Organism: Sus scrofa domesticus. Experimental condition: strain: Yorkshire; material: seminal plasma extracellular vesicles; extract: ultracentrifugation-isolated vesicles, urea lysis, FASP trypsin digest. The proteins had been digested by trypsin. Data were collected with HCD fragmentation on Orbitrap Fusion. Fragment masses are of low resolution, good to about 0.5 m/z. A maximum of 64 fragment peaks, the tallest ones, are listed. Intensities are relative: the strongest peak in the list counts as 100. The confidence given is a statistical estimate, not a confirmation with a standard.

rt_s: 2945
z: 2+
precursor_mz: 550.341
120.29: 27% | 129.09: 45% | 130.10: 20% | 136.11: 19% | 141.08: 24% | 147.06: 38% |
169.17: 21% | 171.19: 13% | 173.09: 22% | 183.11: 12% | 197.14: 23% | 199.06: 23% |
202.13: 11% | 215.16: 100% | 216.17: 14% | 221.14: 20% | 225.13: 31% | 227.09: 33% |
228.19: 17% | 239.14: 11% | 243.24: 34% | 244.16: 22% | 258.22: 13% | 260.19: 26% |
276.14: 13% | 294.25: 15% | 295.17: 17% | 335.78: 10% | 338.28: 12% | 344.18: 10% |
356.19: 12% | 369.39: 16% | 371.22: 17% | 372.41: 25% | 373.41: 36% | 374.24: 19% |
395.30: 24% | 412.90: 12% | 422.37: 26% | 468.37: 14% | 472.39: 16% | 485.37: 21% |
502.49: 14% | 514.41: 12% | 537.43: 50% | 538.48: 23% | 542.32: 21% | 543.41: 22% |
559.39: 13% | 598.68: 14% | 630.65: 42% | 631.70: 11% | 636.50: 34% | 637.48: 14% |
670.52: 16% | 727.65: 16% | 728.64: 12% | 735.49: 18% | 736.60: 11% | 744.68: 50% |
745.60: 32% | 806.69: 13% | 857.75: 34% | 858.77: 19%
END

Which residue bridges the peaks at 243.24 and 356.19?
The two peaks differ by 112.95; this matches leucine or isoleucine (L/I), residue mass 113.08.

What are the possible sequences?
ELLNSAVLIK
Match confidence: 0.99
Other possibilities: none close

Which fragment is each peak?
ion	m/z
y1-H2O	129.09
y1	147.06
a2	215.16
b2-H2O	225.13
b2	243.24
y2	260.19
b3-H2O	338.28
b3	356.19
y3	373.41
y4	472.39
y5	543.41
y6	630.65
y6 iso1	631.70
b7	727.65
y7	744.68
y7 iso1	745.60
y8	857.75
y8 iso1	858.77

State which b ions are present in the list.
b2, b3 and b7.

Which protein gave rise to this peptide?
ABC transporter domain-containing protein (A0A8D0NMV1), residues 1342 to 1351 (shared; other genes: 26).

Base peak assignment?
m/z 215.16 is assigned as a2, that is, the first 2 residues (EL), charge 1+, minus CO.

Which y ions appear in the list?
y1, y2, y3, y4, y5, y6, y7 and y8.